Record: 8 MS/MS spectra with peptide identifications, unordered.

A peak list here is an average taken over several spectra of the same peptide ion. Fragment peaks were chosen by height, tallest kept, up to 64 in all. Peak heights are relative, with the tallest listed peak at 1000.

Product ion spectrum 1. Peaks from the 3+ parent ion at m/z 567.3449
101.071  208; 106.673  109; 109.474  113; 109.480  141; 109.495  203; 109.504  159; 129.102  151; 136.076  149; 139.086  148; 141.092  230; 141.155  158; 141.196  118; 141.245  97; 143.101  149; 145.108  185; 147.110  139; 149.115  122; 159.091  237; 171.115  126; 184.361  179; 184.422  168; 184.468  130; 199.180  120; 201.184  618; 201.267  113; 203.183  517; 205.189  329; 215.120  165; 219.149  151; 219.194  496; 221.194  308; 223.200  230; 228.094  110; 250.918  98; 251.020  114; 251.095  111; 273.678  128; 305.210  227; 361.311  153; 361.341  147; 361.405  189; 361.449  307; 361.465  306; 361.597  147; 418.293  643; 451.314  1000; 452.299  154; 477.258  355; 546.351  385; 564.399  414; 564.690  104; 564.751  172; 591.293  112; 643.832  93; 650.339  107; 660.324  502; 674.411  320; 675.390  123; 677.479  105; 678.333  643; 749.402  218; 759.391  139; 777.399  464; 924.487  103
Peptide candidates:
#1 (itraq8)-GDGGSVFVLIK(itraq8) (0.99)
PTMs: an iTRAQ 8-plex tag on the N-terminus and an iTRAQ 8-plex tag on K11 | Chemical formula: C64[13C]14H130N18[15N]2O21 | Monoisotopic mass: 1699.0130 Da
Assigned peaks:
| m/z | ion |
|---|---|
| 305.210 | tag ion |
| 451.314 | y1 |
| 477.258 | b2 |
| 546.351 | y7-18(2+) |
| 564.399 | y2 |
| 591.293 | b4 |
| 650.339 | a5 |
| 660.324 | b5-18 |
| 677.479 | y3 |
| 678.333 | b5 |
| 749.402 | a6 |
| 759.391 | b6-18 |
| 777.399 | b6 |

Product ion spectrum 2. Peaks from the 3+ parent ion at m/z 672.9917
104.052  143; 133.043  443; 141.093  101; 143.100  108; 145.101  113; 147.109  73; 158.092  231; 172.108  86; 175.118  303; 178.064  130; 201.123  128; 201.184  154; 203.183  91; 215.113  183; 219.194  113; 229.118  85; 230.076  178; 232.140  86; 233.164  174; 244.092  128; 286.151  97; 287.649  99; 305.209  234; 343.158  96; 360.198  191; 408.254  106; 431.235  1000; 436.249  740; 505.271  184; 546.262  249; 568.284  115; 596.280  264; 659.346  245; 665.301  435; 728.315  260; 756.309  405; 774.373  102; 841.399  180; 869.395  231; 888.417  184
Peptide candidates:
#1 (itraq8)-MC(cam)C(cam)LFINDLDAGAGR (0.99)
PTMs: an iTRAQ 8-plex tag on the N-terminus, carbamidomethylation on C2 and carbamidomethylation on C3 | Chemical formula: C77[13C]7H137N24[15N]O26S3 | Monoisotopic mass: 2015.9534 Da
Assigned peaks:
| m/z | ion |
|---|---|
| 104.052 | M immonium |
| 133.043 | C(cam) immonium |
| 158.092 | y1-17 |
| 175.118 | y1 |
| 201.123 | int(DL-28) |
| 215.113 | y2-17 |
| 229.118 | int(DL) |
| 230.076 | int(ND) |
| 232.140 | y2 |
| 244.092 | int(DAG) |
| 286.151 | y3-17 |
| 305.209 | tag ion |
| 343.158 | int(IND) |
| 360.198 | y4 |
| 408.254 | a1 |
| 431.235 | y5 |
| 436.249 | b1 |
| 546.262 | y6 |
| 568.284 | a2 |
| 596.280 | b2 |
| 659.346 | y7 |
| 728.315 | a3 |
| 756.309 | b3 |
| 774.373 | y8 |
| 841.399 | a4 |
| 869.395 | b4 |
| 888.417 | y9 |

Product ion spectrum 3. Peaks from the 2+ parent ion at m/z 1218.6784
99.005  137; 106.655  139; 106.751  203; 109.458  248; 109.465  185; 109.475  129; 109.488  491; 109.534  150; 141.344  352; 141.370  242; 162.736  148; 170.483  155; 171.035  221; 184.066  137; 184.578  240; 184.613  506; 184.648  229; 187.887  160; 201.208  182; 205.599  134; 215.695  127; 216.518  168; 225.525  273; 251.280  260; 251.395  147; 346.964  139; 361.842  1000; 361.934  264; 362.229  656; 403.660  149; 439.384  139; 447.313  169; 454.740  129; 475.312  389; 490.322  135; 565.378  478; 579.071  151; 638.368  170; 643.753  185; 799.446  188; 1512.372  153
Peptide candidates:
#1 (itraq8)-GIYAYGFEK(itraq8)PSAIQQR (0.90)
PTMs: an iTRAQ 8-plex tag on the N-terminus and an iTRAQ 8-plex tag on K9 | Chemical formula: C98[13C]14H174N28[15N]2O30 | Monoisotopic mass: 2435.3423 Da
Assigned peaks:
| m/z | ion |
|---|---|
| 362.229 | b1 |
| 447.313 | a2 |
| 475.312 | b2 |
| 638.368 | b3 |
| 799.446 | y7 |

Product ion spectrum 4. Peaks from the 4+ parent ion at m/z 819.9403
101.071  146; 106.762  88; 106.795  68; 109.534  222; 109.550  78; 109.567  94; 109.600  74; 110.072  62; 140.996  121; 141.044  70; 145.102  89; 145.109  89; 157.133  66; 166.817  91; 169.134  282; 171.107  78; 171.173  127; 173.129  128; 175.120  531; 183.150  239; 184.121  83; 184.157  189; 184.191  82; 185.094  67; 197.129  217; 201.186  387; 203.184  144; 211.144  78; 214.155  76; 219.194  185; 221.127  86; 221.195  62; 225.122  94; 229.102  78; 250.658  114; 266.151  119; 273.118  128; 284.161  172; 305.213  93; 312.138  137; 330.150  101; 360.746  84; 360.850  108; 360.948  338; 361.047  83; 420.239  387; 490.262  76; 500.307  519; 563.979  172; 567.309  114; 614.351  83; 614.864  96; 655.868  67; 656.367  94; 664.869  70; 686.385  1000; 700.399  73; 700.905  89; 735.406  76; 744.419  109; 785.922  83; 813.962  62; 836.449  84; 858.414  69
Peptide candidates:
#1 (itraq8)-DFK(itraq8)PMTASTTFASAIQIGDPVSIDR (0.90)
PTMs: an iTRAQ 8-plex tag on the N-terminus and an iTRAQ 8-plex tag on K3 | Chemical formula: C131[13C]14H234N36[15N]2O45S | Monoisotopic mass: 3275.7321 Da
Assigned peaks:
| m/z | ion |
|---|---|
| 101.071 | Q immonium |
| 175.120 | y1 |
| 266.151 | int(PVS-18) |
| 273.118 | y2-17 |
| 284.161 | int(PVS) |
| 305.213 | tag ion |
| 312.138 | int(PMT-18) |
| 330.150 | int(PMT) |
| 420.239 | b1 |
| 490.262 | y4 |
| 500.307 | b3(2+) |
| 567.309 | b2 |
| 614.351 | b5(2+) |
| 655.868 | b6-18(2+) |
| 656.367 | b6-17(2+) |
| 664.869 | b6(2+) |
| 686.385 | y6 |
| 700.399 | b7(2+) |
| 700.905 | b7(2+) M+1 |
| 735.406 | b8-17(2+) |
| 785.922 | b9-17(2+) |
| 836.449 | b10-17(2+) |
| 858.414 | y8 |

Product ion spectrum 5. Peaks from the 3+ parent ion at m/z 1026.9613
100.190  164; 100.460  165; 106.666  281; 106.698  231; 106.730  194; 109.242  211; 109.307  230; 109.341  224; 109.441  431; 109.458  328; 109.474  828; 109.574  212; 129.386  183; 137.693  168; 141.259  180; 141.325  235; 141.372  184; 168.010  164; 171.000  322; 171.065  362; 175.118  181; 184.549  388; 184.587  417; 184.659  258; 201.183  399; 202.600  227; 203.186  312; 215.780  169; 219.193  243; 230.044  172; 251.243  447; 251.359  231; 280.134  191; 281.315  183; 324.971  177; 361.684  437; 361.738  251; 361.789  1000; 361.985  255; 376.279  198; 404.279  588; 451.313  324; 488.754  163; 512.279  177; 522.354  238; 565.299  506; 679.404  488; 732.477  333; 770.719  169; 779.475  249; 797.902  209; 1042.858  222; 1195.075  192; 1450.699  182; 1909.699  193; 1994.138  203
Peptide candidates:
#1 (itraq8)-VFQVVGDALK(itraq8)PALDTALPIAK(itraq8) (0.90)
PTMs: an iTRAQ 8-plex tag on the N-terminus, an iTRAQ 8-plex tag on K10 and an iTRAQ 8-plex tag on K21 | Chemical formula: C122[13C]21H240N33[15N]3O37 | Monoisotopic mass: 3077.8621 Da
Assigned peaks:
| m/z | ion |
|---|---|
| 376.279 | a1 |
| 404.279 | b1 |
| 451.313 | y1 |
| 522.354 | y2 |
| 679.404 | b3 |
| 732.477 | y4 |

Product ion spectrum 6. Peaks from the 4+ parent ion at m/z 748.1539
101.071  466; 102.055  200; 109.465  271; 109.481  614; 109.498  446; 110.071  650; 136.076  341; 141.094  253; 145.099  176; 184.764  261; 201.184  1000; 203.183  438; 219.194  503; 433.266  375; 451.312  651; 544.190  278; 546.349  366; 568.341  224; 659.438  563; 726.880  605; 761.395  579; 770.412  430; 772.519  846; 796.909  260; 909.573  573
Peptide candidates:
#1 (itraq8)-QLLLHPESDDSAQLSQIETEK(itraq8) (0.90)
PTMs: an iTRAQ 8-plex tag on the N-terminus and an iTRAQ 8-plex tag on K21 | Chemical formula: C115[13C]14H213N33[15N]2O45 | Monoisotopic mass: 2988.5865 Da
Assigned peaks:
| m/z | ion |
|---|---|
| 101.071 | Q immonium |
| 102.055 | E immonium |
| 110.071 | H immonium |
| 433.266 | b1 |
| 451.312 | y1 |
| 544.190 | int(PESDD) |
| 546.349 | b2 |
| 568.341 | b7(2+) |
| 659.438 | b3 |
| 726.880 | b10(2+) |
| 761.395 | b11-18(2+) |
| 770.412 | b11(2+) |
| 772.519 | b4 |
| 796.909 | b12-18(2+) |
| 909.573 | b5 |

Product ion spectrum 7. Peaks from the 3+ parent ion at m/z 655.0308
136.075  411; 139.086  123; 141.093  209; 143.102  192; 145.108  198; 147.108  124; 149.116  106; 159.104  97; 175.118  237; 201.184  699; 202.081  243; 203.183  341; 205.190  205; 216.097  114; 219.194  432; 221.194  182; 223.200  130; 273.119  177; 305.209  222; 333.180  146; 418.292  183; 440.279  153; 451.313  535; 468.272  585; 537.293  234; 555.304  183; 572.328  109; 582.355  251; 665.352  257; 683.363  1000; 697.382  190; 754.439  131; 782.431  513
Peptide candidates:
#1 (itraq8)-YSQVVSNALDMK(itraq8) (0.99)
PTMs: an iTRAQ 8-plex tag on the N-terminus and an iTRAQ 8-plex tag on K12 | Chemical formula: C72[13C]14H143N21[15N]2O26S | Monoisotopic mass: 1962.0706 Da
Assigned peaks:
| m/z | ion |
|---|---|
| 136.075 | Y immonium |
| 202.081 | int(SN) |
| 216.097 | int(SQ) |
| 273.119 | int(SNA) |
| 305.209 | tag ion |
| 440.279 | a1 |
| 451.313 | y1 |
| 468.272 | b1 |
| 537.293 | b2-18 |
| 555.304 | b2 |
| 582.355 | y2 |
| 665.352 | b3-18 |
| 683.363 | b3 |
| 697.382 | y3 |
| 754.439 | a4 |
| 782.431 | b4 |

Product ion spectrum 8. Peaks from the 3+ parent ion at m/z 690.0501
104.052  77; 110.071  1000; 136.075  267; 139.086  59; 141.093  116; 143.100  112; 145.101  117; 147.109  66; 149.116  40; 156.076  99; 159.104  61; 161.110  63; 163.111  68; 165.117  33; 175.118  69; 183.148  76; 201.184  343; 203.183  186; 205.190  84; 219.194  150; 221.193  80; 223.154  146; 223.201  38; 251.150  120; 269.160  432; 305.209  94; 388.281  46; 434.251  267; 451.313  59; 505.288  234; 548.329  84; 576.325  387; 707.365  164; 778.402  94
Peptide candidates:
#1 (itraq8)-EAAMATYDK(itraq8)PIHI (0.99)
PTMs: an iTRAQ 8-plex tag on the N-terminus and an iTRAQ 8-plex tag on K9 | Chemical formula: C79[13C]14H150N22[15N]2O26S | Monoisotopic mass: 2067.1284 Da
Assigned peaks:
| m/z | ion |
|---|---|
| 104.052 | M immonium |
| 110.071 | H immonium |
| 136.075 | Y immonium |
| 251.150 | y2-18 |
| 269.160 | y2 |
| 305.209 | tag ion |
| 434.251 | b1 |
| 505.288 | b2 |
| 548.329 | a3 |
| 576.325 | b3 |
| 707.365 | b4 |
| 778.402 | b5 |

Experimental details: Material from Arabidopsis thaliana was analysed. Peptides were fragmented with HCD.